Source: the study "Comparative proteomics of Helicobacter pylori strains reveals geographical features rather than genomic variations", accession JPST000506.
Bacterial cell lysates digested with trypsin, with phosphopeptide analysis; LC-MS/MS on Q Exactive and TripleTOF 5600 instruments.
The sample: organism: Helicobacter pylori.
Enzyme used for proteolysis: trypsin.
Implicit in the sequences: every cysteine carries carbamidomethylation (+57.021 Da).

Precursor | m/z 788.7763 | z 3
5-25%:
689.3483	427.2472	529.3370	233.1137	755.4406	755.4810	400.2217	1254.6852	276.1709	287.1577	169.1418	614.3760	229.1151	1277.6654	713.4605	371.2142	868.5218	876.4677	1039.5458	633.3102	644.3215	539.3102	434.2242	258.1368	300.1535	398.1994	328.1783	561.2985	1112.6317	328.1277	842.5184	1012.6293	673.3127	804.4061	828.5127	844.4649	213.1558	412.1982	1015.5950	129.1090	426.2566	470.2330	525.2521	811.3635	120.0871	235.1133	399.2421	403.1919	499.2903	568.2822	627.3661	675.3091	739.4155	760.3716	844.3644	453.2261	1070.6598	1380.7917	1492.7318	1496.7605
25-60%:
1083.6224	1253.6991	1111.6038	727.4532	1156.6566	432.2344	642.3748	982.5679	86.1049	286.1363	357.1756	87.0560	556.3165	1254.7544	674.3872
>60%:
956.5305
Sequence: RFQPILLNEPSINEALQILR (90%)
Calculated monoisotopic mass: 2363.3325 Da | Error: -10.8 ppm | Backbone bonds with an ion: 11 of 19 | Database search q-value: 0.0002 | From protein: Chaperone protein ClpB (clpB, P71404) | Position in protein: 329-348 | Taxon: Helicobacter pylori | Neutral mass: 2363.307 Da | Residues the ladder does not order: R1-Q3, P4-I5, S11-I12, A15-L16, Q17-R20
Fragment ions: y4+ (529.3370) | y6+ (713.4605) | y7+ (842.5184) | y8+ (956.5305) | y10+ (1156.6566) | y11+ (1253.6991) | y11++ (627.3661) | b3+ (432.2344) | b5+ (642.3748) | b6+ (755.4406) | b7+ (868.5218) | b8+ (982.5679) | b9+ (1111.6038) | b9++ (556.3165) | b7-NH3++ (426.2566) | b11-H2O+ (1277.6654) | a5+ (614.3760) | a6+ (727.4532) | a9+ (1083.6224) | internal-LNE (357.1756) | immonium N (87.0560)